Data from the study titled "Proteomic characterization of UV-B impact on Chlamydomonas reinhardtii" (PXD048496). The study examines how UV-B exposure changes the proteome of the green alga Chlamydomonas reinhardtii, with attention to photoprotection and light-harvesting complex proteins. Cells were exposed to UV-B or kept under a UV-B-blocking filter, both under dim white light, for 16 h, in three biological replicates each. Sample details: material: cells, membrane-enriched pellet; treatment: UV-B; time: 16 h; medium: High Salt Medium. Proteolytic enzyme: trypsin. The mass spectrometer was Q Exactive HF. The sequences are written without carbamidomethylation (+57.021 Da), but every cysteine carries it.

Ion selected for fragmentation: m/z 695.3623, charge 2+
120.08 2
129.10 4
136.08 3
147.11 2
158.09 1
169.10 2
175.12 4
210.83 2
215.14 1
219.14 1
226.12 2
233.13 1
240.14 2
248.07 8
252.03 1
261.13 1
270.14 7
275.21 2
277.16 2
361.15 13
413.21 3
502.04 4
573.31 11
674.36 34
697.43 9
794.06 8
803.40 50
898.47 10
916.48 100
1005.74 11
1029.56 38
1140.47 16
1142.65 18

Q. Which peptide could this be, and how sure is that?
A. SCLILETGVNQR - 99%

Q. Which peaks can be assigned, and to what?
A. y8+ = 916.48 | y7+ = 803.40 | y9+ = 1029.56 | y6+ = 674.36 | y10+ = 1142.65 | b3+ = 361.15 | y5+ = 573.31 | y8-H2O+ = 898.47 | b2+ = 248.07 | y1+ = 175.12 | y1-NH3+ = 158.09

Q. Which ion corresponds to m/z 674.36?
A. The m/z 674.36 peak is y6+, meaning the last 6 residues (TGVNQR), charge 1+.